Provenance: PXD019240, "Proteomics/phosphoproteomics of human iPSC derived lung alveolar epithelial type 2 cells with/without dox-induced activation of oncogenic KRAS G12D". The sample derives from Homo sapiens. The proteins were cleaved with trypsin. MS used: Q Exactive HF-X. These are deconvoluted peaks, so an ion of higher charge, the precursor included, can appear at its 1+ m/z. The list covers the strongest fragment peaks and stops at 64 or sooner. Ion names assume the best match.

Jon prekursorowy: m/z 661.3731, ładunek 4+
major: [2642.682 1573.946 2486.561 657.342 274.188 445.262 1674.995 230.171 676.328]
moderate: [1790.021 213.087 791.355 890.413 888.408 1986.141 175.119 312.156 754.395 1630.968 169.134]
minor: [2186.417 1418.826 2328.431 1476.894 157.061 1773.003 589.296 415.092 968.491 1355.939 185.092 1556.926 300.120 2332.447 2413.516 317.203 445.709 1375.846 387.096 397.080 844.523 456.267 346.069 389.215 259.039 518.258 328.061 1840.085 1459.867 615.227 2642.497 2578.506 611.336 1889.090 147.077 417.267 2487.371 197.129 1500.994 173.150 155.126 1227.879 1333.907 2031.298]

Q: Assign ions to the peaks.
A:
1573.946: y10
657.342: b4
445.262: b2
1674.995: y11
230.171: tag ion
1790.021: y12
1986.141: y14
175.119: y1
312.156: int. DPV
754.395: b5
1476.894: y9
1773.003: y12-NH3
968.491: b7
1556.926: y10-NH3
317.203: b1
1375.846: y8
844.523: y5
1459.867: y9-NH3
1889.090: y13
417.267: a2

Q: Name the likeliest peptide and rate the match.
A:
  (+229.16)-SQPDPVDTPTSSK(+229.16)PQSK(+229.16)R, high, 99%

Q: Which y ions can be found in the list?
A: y1, y5, y8, y9, y10, y11, y12, y13 and y14.